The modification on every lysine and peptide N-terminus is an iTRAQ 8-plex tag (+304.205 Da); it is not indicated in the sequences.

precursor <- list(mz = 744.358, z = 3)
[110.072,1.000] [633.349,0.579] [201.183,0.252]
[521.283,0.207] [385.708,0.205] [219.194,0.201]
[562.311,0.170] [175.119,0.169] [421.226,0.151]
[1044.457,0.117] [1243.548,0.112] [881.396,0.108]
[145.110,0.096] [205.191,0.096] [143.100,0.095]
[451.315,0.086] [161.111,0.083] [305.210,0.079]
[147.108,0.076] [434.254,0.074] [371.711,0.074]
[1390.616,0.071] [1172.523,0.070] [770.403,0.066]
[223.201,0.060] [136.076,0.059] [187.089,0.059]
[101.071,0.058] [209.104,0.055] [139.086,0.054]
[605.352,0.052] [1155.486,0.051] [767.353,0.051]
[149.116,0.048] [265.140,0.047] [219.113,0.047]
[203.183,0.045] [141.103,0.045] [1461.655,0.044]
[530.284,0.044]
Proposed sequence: EGAAHAFAQYNMDQFAR
Confidence in the match: 99%
Mods: only the fixed ones | Molecular formula: C91[13C]7H143N28[15N]O29S | Intensity explained: 72% | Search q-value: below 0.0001 | From protein: F-actin-capping protein subunit alpha (A0A3Q1EKT1) | Protein positions: 47-63 | Neutral mass: 2230.052 Da | Residues whose order the peaks leave open: G2-A3, M12-D13, Q14-A16
Peak identities:
* 101.071 = immonium Q
* 110.072 = immonium H
* 136.076 = immonium Y
* 175.119 = y(1)+
* 209.104 = int. AH
* 219.113 = int. AF
* 305.210 = cleaved tag
* 385.708 = b(5)++
* 421.226 = b(6)++
* 434.254 = b(1)+
* 521.283 = y(4)+
* 530.284 = b(8)++
* 562.311 = b(3)+
* 605.352 = a(4)+
* 633.349 = b(4)+
* 767.353 = y(6)+
* 770.403 = b(5)+
* 881.396 = y(7)+
* 1044.457 = y(8)+
* 1155.486 = y(9)-NH3+
* 1172.523 = y(9)+
* 1243.548 = y(10)+
* 1390.616 = y(11)+
* 1461.655 = y(12)+

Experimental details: Source organism: Acanthochromis polyacanthus. Digestion: trypsin. The experiment used Q Exactive HF as its mass spectrometer.